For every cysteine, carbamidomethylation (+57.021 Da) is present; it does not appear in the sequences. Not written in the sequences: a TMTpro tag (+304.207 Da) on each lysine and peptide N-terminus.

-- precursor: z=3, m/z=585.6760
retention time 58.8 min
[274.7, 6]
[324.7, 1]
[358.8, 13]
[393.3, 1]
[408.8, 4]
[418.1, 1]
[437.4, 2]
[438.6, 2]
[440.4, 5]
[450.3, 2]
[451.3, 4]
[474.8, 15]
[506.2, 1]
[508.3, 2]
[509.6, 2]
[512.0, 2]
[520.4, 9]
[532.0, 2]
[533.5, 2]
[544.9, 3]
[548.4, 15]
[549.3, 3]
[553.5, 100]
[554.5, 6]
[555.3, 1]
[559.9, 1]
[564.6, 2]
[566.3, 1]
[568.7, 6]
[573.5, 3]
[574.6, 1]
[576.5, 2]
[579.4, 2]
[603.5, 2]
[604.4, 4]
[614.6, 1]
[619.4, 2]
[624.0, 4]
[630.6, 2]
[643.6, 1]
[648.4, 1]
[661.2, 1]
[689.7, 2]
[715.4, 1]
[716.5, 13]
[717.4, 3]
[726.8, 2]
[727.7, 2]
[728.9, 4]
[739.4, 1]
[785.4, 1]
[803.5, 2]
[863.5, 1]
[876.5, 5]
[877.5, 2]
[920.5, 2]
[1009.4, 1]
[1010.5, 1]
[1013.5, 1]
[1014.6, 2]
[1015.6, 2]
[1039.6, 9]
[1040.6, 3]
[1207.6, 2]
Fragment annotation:
- y1, 451.3
- y2, 548.4
- y2(2+), 274.7
- y3, 619.4
- y5(2+), 440.4
- b5, 876.5
- b8(2+), 604.4
- y4(2+) or b4(2+), 358.8
- y6(2+) or b6(2+), 520.4
- y4 or b4, 716.5
- y6 or b6, 1039.6
- y2 M+1, 549.3
- b5 M+1, 877.5
ID: QGILCYPAPK
Conf.: near certain
Calculated mass: 1754.0046 Da
Mass error: +0.9 ppm
Matched intensity: 30%
Bond coverage: 4 of 9
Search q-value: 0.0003
Neutral mass: 1754.006 Da
Order not shown by the fragments: Q1-C5, Y6-P7

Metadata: Species: Homo sapiens. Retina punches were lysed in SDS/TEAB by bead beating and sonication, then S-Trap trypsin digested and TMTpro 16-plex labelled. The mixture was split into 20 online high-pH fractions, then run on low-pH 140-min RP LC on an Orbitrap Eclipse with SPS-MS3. Recorded for this sample: material: retina (macular punch inferior to fovea); mixed in multiplex: post-mortem interval 12 h and 18 h, 7 donors; fraction: high pH fraction 32% acetonitrile. Enzyme used for proteolysis: trypsin. Setup: Orbitrap Eclipse, CID. Fragment masses are of low resolution, good to about 0.5 m/z.